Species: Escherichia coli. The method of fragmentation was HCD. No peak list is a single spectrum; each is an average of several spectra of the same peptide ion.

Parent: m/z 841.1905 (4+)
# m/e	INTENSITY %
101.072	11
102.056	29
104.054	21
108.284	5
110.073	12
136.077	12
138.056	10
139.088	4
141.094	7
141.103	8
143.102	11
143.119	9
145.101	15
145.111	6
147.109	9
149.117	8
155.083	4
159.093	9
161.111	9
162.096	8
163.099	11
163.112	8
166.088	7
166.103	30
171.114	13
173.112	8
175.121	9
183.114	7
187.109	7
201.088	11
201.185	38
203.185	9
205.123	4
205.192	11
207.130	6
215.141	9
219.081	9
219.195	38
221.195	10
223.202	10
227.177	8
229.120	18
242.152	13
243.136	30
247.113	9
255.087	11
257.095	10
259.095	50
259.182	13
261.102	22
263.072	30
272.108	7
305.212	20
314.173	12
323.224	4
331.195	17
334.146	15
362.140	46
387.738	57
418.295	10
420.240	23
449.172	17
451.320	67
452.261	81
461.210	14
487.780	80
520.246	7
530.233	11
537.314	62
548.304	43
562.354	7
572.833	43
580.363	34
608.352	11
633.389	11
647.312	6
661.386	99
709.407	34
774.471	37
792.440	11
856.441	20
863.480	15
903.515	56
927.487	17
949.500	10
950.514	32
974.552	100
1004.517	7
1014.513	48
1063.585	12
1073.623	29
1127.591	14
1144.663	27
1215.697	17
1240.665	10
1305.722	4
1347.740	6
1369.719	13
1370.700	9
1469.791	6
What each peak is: y1+ 451.320, y2+ 580.363, y3+ 709.407, y4+ 856.441, y5+ 927.487, y6+ 1014.513, y7+ 1127.591, y8+ 1240.665, y9+ 1369.719, b1+ 420.240, b2+ 548.304, b3+ 661.386, b4+ 774.471, b5+ 903.515, b6+ 974.552, b7+ 1073.623, b8+ 1144.663, b9+ 1215.697, y2-H2O+ 562.354, y4-CH4SO+ 792.440, y5-CH4SO+ 863.480, y6-CH4SO+ 950.514, y7-CH4SO+ 1063.585, y9-CH4SO+ 1305.722, a3+ 633.389, internal AVA 242.152, internal IEA 314.173, internal M(+15.99)SV 334.146, Q immonium 101.072, E immonium 102.056, M immonium 104.054, whole tag 305.212
Rank 1: (+304.21)-DQIIEAVAAM(+15.99)SVMDVVELISAM(+15.99)EEK(+304.21)
Match probability: 50%
Competing matches: (+304.21)-DQIIEAVAAMSVM(+15.99)DVVELISAM(+15.99)EEK(+304.21) (45%)
Protein match: Large ribosomal subunit protein bL12 (rplL, P0A7K2) | Residues: 6-30 | Protein's organism: Escherichia coli